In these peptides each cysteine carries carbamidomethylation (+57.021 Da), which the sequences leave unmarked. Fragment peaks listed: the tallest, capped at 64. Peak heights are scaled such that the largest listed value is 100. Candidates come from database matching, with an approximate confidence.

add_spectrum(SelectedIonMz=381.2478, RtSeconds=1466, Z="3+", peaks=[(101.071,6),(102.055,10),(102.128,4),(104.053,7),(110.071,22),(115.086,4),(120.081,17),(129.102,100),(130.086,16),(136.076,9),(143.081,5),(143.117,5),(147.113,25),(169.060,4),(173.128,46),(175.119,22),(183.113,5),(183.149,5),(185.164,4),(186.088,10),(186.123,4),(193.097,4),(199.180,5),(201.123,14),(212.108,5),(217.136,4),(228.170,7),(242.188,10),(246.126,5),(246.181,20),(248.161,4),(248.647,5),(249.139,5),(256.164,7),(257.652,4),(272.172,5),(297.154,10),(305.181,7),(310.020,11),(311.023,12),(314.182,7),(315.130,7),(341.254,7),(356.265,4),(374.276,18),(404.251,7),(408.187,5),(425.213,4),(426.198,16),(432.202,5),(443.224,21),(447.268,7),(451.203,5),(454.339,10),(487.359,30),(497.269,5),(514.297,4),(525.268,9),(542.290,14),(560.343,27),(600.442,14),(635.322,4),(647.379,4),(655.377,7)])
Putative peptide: KGQEVLIKVK (near certain, 99%)
Calculated monoisotopic mass: 1140.7230 Da
Share of listed intensity explained: 52%
Measured neutral mass: 1140.722 Da
Order not fixed by the main ion series: K1-G2
Matched peaks:
Imm-Q: 101.071
Imm-E: 102.055
y1-H2O: 129.102
y1-NH3: 130.086
y1: 147.113
b2: 186.123
y2-H2O: 228.170
y2: 246.181
b3-NH3: 297.154
b3: 314.182
GQE internal: 315.130
IKV internal: 341.254
y3-H2O: 356.265
y3: 374.276
b4-H2O: 425.213
b4-NH3: 426.198
b4: 443.224
VLIK internal: 454.339
y4: 487.359
a5: 514.297
b5-NH3: 525.268
b5: 542.290
y5: 600.442
b6: 655.377

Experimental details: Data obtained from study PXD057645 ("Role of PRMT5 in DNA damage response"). The material is from Homo sapiens. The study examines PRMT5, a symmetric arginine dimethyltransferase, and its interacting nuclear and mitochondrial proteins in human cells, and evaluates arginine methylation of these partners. Digested with trypsin. MS instrument: Orbitrap Exploris 240 | fragmentation: HCD.